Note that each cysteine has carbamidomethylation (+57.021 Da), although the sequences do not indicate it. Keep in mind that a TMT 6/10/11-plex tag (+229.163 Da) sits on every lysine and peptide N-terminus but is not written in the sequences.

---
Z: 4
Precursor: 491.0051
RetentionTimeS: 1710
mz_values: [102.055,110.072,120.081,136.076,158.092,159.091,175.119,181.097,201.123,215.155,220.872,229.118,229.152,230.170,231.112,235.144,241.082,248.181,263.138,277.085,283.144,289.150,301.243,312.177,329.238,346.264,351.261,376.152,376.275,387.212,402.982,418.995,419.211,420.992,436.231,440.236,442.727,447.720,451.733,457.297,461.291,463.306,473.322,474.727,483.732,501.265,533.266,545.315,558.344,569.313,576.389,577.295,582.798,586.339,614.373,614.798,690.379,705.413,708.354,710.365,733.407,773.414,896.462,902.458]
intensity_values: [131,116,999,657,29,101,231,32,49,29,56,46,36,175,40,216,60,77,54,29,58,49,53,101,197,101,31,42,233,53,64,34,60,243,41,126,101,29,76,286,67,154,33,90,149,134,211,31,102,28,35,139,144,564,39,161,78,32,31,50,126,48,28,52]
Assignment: VQEFYVEM(ox)LHQHR [near certain, 99%]
PTMs: oxidation on M8; Share of listed intensity explained: 76%; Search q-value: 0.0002
Assignments: 120.08 is imm F, 136.08 is imm Y, 586.34 is b3, 457.30 is b2, 175.12 is y1, 235.14 is int YV-CO, 533.27 is y8++, 329.24 is b1, 230.17 is cleaved tag, 614.80 is y9++, 483.73 is y7++, 582.80 is y9-CH4SO++, 577.30 is y4, 501.27 is y8-CH4SO++, 102.06 is imm E, 440.24 is y3, 733.41 is b4, 110.07 is imm H, 558.34 is a3, 312.18 is y2, 474.73 is y7-H2O++, 690.38 is y5, 451.73 is y7-CH4SO++, 419.21 is y6++, 263.14 is int YV, 301.24 is a1, 387.21 is y6-CH4SO++, 902.46 is y7-CH4SO, 201.12 is int VE-CO, 289.15 is y4++, 773.41 is y6-CH4SO, 229.12 is int VE, 376.15 is int VEM(ox), 705.41 is a4, 158.09 is y1-NH3, 277.09 is int EM(ox), 569.31 is b3-NH3, 896.46 is b5

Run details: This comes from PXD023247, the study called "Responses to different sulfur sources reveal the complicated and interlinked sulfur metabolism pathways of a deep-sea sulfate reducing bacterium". The biological material was derived from Oceanidesulfovibrio marinus. Recorded for this sample: run type: fraction series; strain: CS1; material: cells. The digestion used trypsin. The fragmentation method was HCD, and the measurements were made on Q Exactive Plus.